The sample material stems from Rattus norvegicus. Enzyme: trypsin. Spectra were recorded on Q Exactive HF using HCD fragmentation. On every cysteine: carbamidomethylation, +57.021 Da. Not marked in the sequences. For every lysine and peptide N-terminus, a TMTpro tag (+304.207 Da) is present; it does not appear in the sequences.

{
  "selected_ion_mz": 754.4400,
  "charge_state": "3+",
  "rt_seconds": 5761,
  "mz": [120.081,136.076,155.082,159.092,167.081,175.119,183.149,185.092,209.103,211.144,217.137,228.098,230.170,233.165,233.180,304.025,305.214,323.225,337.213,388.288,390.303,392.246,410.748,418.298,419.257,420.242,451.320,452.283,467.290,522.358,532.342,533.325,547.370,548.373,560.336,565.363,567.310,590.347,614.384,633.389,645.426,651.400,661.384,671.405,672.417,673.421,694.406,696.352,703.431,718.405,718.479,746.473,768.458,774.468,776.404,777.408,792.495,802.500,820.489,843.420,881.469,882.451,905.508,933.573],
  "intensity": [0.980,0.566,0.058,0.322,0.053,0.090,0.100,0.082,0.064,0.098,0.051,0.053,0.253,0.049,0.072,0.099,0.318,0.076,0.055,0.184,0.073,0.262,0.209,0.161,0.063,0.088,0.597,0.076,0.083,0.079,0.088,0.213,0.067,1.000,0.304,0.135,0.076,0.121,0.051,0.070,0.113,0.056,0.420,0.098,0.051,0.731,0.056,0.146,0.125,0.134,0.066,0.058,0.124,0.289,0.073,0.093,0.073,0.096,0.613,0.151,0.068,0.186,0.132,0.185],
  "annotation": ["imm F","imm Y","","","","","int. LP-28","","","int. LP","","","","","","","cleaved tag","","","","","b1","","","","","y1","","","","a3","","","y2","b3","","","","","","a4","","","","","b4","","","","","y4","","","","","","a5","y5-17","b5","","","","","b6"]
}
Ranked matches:
* SPAIFIYTSGTTGLPK (confidence 99%)
Chemical formula: C93[13C]14H171N19[15N]4O29
Monoisotopic mass: 2260.2964 Da
Precursor error: +0.8 ppm
Matched intensity: 53%
Precursor neutral mass: 2260.298 Da